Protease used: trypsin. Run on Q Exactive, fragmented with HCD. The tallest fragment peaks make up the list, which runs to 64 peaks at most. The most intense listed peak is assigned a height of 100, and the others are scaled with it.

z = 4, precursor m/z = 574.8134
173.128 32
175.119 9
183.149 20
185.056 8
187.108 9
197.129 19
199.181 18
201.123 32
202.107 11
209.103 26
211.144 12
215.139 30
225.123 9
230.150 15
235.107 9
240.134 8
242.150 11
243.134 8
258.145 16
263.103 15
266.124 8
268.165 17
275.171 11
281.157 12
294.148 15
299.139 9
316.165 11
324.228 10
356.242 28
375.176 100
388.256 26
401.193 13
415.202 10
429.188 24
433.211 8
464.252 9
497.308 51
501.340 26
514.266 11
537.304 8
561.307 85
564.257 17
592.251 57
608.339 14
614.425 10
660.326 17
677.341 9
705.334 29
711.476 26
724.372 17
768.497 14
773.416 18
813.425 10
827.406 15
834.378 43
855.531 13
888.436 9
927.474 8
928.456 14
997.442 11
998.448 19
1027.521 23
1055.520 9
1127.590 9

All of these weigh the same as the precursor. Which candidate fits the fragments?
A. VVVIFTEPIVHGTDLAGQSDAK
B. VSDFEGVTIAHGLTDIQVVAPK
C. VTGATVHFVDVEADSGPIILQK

(C)
The counts of b and y ions that match are 0 for A, 1 for B and 13 for C.

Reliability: 99%
Peak labels:
  201.12 b2
  173.13 a2
  356.24 y6^2
  711.48 y6
  501.34 y4
  388.26 y3
  1027.52 b10
  268.17 GPI internal
  258.15 b3
  230.15 a3
  768.50 y7
  855.53 y8
  514.27 b10^2
  275.17 y2
  614.43 y5
  324.23 PII internal
  813.43 b8
  240.13 b3-18